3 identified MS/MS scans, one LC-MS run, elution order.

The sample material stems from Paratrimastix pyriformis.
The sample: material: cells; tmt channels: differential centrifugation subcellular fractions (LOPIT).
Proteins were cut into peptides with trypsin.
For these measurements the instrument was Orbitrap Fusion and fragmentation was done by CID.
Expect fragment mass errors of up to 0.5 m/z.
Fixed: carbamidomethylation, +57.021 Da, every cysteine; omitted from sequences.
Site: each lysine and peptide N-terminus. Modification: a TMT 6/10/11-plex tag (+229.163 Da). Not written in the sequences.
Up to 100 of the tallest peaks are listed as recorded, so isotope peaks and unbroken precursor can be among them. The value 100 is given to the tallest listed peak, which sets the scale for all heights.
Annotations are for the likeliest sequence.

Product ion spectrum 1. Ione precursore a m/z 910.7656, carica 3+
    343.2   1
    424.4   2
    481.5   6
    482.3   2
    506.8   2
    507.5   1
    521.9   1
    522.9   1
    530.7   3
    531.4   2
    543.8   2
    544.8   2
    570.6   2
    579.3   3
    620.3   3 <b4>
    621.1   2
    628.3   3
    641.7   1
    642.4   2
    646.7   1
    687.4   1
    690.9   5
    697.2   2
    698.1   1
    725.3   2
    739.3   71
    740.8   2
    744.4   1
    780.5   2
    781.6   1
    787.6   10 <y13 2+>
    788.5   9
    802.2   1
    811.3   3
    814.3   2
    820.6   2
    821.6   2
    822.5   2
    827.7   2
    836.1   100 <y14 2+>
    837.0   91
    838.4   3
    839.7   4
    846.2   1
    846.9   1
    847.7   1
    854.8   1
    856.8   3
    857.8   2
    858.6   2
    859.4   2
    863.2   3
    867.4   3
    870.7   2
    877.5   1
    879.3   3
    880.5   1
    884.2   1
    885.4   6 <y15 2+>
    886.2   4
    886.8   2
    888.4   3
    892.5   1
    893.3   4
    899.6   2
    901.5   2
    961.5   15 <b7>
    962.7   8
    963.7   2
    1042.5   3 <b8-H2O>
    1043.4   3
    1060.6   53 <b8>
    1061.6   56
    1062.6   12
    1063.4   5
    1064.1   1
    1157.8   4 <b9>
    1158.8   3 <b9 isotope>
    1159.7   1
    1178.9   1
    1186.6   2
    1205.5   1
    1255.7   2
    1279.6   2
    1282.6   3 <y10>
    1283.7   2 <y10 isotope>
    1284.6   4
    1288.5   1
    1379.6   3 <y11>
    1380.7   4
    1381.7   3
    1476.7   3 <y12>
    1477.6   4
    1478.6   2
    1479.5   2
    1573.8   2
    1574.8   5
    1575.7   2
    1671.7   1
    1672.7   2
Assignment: IYGGPEDVPPPPPPCACPCHQR 0.99
Mods: only the fixed ones
Backbone bonds with an ion: 7 of 21

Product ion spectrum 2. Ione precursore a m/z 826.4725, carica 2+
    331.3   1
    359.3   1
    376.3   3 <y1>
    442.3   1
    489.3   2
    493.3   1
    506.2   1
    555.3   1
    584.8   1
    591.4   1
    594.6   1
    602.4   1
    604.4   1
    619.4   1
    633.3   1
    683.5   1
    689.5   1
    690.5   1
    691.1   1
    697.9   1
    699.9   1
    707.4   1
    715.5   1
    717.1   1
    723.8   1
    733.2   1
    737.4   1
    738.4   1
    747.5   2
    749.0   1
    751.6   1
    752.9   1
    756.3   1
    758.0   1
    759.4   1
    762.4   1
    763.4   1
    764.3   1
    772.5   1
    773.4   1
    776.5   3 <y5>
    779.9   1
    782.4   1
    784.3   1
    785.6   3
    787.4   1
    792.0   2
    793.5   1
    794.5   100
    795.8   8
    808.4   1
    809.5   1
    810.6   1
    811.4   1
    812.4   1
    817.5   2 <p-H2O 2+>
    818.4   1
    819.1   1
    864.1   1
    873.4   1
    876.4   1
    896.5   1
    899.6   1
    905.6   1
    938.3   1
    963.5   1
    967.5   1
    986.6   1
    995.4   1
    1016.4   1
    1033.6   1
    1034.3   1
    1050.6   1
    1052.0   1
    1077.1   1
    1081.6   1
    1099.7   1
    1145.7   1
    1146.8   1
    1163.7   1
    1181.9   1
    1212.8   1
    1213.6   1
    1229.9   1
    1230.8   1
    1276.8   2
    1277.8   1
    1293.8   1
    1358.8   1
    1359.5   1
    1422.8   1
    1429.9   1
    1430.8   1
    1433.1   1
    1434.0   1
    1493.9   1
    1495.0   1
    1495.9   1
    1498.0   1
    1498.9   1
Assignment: EM[Oxidation]LQESSLLK 0.90
Mods: oxidation on M2
Backbone bonds with an ion: 2 of 9

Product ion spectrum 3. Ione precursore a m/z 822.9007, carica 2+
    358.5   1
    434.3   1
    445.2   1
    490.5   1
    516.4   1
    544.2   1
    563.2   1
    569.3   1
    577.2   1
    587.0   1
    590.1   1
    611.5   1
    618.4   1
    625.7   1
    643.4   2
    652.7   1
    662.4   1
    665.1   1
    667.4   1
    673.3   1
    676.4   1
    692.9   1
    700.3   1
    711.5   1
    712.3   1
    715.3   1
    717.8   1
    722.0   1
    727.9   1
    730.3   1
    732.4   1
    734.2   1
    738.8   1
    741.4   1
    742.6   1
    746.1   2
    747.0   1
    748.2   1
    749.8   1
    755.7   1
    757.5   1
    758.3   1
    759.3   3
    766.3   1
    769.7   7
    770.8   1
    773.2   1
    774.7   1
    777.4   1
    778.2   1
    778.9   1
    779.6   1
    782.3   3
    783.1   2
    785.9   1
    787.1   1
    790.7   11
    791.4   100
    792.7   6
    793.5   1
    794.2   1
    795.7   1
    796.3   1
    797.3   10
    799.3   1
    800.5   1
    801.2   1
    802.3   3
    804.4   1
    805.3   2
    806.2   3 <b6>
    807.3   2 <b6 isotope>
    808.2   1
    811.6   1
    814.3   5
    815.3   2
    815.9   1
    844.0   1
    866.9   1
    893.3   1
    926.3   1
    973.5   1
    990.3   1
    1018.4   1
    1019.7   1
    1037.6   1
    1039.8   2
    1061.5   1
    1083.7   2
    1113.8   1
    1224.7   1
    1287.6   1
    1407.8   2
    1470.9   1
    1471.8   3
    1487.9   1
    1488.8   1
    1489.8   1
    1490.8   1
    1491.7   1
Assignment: GASVVYM[Oxidation]ECLDR 0.90
Mods: oxidation on M7
Backbone bonds with an ion: 1 of 11